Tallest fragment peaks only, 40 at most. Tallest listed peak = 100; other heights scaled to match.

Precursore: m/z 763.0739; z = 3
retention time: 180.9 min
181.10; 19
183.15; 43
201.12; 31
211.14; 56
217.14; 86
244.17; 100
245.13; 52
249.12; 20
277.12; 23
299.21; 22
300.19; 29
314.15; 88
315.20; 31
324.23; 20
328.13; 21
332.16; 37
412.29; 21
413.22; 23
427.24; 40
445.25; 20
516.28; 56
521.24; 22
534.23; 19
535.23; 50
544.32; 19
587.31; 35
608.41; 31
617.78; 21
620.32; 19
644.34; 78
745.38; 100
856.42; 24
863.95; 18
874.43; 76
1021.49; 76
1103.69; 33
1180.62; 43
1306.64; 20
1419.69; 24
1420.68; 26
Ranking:
1. MLSIVPLLN[Deamidated]GGGLFETGAGGSAPK - more likely than not, 70%
2. MLSIVPLLNGGGLFETGAGGSAPK selected as M+1 - less likely, 15%
The extra dalton could be deamidation or an isotope peak.
Precursor neutral mass: 2286.200 Da
Fragment assignments (first sequence):
internal PL-28 183.15
internal LS 201.12
internal PL 211.14
a2 217.14
y2 244.17
b2 245.13
internal FE-28 249.12
internal FE 277.12
internal SIV 300.19
b3-18 314.15
y3 315.20
internal PLL 324.23
b3 332.16
b4-18 427.24
b4 445.25
y6 516.28
b5 544.32
y7 587.31
y8 644.34
y9 745.38
y10-18 856.42
y10 874.43
y11 1021.49

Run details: The sample analysed here came from Chlorobaculum tepidum TLS. Peptides were generated by digestion with trypsin. Precursor fragmentation: HCD.